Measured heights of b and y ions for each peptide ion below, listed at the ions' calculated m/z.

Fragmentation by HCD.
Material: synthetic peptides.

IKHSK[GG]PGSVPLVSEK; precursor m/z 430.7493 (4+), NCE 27
336.700,100 [y6^2]
524.799,97 [b9^2]
462.256,87 [y4]
525.295,54 [b14^3]
672.393,54 [y6]
363.187,50 [y3]
575.340,45 [y5]
475.264,33 [b8^2]
147.113,14 [y1]
629.867,13 [b11^2]
382.552,12 [b10^3]
573.325,11 [b10^2]
276.155,8 [y2]
242.186,7 [b2]
431.748,5 [b7^2]
506.787,5 [y10^2]
379.245,4 [b3]
231.632,3 [y4^2]
317.179,2 [b8^3]
403.238,2 [b6^2]
482.281,2 [b13^3]
805.468,2 [b6]
862.489,2 [b7]
949.521,2 [b8]
1048.590,2 [b9]
127.087,1 [b3^3]
350.201,1 [b9^3]
354.711,1 [b5^2]

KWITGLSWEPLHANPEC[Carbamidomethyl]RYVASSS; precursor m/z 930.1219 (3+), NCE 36
1155.510,100 [y10]
930.476,71 [b16^2]
315.182,58 [b2]
428.266,58 [b3]
1269.553,50 [y11]
1340.590,50 [y12]
739.328,45 [y13^2]
844.396,45 [y15^2]
929.415,42 [y8]
1101.573,24 [b9]
1181.050,24 [y21^2]
193.082,21 [y2]
699.419,21 [b6]
769.384,21 [y7]
529.313,18 [b4]
1237.592,18 [y22^2]
1130.526,16 [y20^2]
586.335,13 [b5]
786.451,13 [b7]
972.530,13 [b8]
1045.473,13 [y18^2]
1311.710,13 [b11]
724.888,11 [b12^2]
760.406,11 [b13^2]
817.428,8 [b14^2]
908.918,8 [y16^2]
1058.457,8 [y9]
1330.632,8 [y23^2]
1477.649,8 [y13]
106.050,5 [y1]
280.114,5 [y3]
551.290,5 [b9^2]
1001.957,5 [y17^2]
1102.016,5 [y19^2]
351.151,3 [y4]

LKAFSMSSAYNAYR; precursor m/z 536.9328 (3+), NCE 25
523.262,100 [y4]
686.326,100 [y5]
409.219,34 [y3]
757.363,31 [y6]
923.466,27 [b9]
343.666,23 [y5^2]
844.395,22 [y7]
338.182,17 [y2]
931.427,16 [y8]
678.364,14 [b6]
852.428,13 [b8]
765.396,9 [b7]
242.186,7 [b2]
547.324,7 [b5]
422.701,6 [y7^2]
175.119,5 [y1]
379.185,5 [y6^2]
462.236,5 [b9^2]
466.217,5 [y8^2]
262.135,4 [y4^2]
383.202,4 [b7^2]
1086.529,4 [b10]
339.686,3 [b6^2]
460.292,3 [b4]
426.718,2 [b8^2]
748.354,2 [y13^2]
313.223,1 [b3]
543.768,1 [b10^2]
600.790,1 [b11^2]
636.308,1 [b12^2]
1149.499,1 [y10]

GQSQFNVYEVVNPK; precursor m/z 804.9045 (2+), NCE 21
848.451,100 [y7]
358.208,73 [y3]
244.166,62 [y2]
1061.563,56 [y9]
1208.631,52 [y10]
186.087,48 [b2]
712.364,48 [y12^2]
1423.722,29 [y12]
685.388,27 [y6]
761.358,27 [b7]
947.520,25 [y8]
457.277,23 [y4]
548.246,23 [b5]
556.345,21 [y5]
1251.600,19 [b11]
401.178,17 [b4]
273.119,15 [b3]
1365.643,15 [b12]
668.848,12 [y11^2]
1336.690,10 [y11]
1152.532,8 [b10]
662.289,6 [b6]
924.421,6 [b8]
1053.464,6 [b9]
776.394,2 [y13^2]

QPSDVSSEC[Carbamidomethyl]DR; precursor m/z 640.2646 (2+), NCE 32
753.283,100 [y6]
666.251,33 [y5]
1054.411,28 [y9]
852.352,22 [y7]
175.119,14 [y1]
450.177,11 [y3]
579.219,10 [y4]
967.379,8 [y8]
576.235,4 [y10^2]
226.119,2 [b2]
313.151,1 [b3]

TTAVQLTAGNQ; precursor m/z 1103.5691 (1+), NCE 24
614.351,100 [b6]
490.226,80 [y5]
603.310,80 [y6]
786.436,78 [b8]
715.398,77 [b7]
731.368,64 [y7]
957.500,40 [b10]
843.457,39 [b9]
501.267,36 [b5]
373.208,17 [b4]
830.437,15 [y8]
389.178,14 [y4]
318.141,10 [y3]
901.474,9 [y9]
274.140,8 [b3]
261.119,7 [y2]
147.076,2 [y1]

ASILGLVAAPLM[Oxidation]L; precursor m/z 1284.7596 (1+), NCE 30
489.274,100 [y4]
279.137,39 [y2]
560.311,31 [y5]
555.350,11 [b6]
725.456,11 [b8]
442.266,10 [b5]
385.245,8 [b4]
654.419,7 [b7]
272.160,5 [b3]
392.221,5 [y3]
730.417,3 [y7]
796.493,3 [b9]

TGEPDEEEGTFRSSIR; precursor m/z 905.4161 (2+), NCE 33
655.820,100 [y11^2]
761.860,99 [y13^2]
175.119,33 [y1]
462.267,29 [y4]
591.299,22 [y10^2]
526.778,19 [y9^2]
159.076,11 [b2]
288.119,8 [b3]
923.506,8 [y8]
826.382,7 [y14^2]
854.892,6 [y15^2]
375.235,4 [y3]
1348.565,4 [b12]
1635.713,4 [b15]
288.203,3 [y2]
758.284,3 [b7]
1052.548,3 [y9]
629.241,2 [b6]
713.334,2 [y12^2]
765.437,2 [y6]
1522.629,2 [b14]
618.368,1 [y5]
818.360,1 [b15^2]